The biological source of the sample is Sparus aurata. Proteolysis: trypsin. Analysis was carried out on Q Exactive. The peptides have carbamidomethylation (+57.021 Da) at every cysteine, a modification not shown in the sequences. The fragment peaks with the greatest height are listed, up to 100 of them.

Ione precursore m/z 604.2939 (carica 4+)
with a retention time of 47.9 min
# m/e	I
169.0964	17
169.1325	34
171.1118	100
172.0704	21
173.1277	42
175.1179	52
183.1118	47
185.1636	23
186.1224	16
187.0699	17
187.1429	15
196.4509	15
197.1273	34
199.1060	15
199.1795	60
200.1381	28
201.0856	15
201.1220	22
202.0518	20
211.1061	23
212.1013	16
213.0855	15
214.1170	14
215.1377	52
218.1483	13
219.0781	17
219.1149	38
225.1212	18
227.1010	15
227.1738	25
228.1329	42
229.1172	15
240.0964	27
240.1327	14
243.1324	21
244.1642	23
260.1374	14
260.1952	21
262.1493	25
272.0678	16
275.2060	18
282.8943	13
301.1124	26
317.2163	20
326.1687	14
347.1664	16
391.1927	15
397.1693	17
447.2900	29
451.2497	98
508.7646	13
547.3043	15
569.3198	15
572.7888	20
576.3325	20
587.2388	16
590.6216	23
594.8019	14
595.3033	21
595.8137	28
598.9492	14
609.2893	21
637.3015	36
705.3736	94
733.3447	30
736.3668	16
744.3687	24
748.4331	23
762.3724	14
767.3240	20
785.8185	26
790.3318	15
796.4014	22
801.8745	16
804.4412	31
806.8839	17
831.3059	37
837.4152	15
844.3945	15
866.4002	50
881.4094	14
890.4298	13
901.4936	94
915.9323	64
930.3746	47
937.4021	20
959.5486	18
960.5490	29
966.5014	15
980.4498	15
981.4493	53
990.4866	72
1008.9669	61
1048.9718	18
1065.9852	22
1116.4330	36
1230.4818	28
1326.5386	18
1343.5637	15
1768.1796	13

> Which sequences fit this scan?
AVLNGEVEDRDEADPVEETAKK [0.90]

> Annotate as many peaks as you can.
171.1118 -> b2+; 275.2060 -> y2+; 301.1124 -> int NGE; 326.1687 -> int PVE; 447.2900 -> y4+; 451.2497 -> y8++; 508.7646 -> y9++; 576.3325 -> y5+; 705.3736 -> y6+; 744.3687 -> y13++; 801.8745 -> y14++; 804.4412 -> y7+; 866.4002 -> y15++; 901.4936 -> y8+; 915.9323 -> y16++; 980.4498 -> y17++; 1008.9669 -> y18++; 1065.9852 -> y19++